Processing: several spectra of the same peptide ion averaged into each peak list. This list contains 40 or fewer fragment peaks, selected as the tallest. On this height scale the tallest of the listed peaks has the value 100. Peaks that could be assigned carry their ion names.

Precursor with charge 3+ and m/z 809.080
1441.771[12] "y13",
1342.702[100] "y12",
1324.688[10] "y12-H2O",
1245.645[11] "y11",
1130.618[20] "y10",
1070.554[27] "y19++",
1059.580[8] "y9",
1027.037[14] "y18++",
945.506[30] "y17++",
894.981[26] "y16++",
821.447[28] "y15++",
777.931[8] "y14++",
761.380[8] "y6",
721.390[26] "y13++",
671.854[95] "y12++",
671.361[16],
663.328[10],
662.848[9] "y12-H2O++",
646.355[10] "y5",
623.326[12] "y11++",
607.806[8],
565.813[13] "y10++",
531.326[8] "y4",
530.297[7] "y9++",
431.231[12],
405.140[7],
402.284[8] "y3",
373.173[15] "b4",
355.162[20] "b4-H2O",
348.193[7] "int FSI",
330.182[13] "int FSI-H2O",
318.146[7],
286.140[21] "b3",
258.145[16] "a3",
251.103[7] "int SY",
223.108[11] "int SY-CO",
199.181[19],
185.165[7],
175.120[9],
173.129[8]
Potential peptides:
#1 DGISYTFSIVPN[+0.9840]ALGKDDEVRK (99%)
Modified residues: deamidation on N12; Elemental formula: C107H169N27O37; Explained intensity: 85%; Cleavages seen: 15 of 21

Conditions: organism=Escherichia coli. The technique used to fragment the peptides was HCD.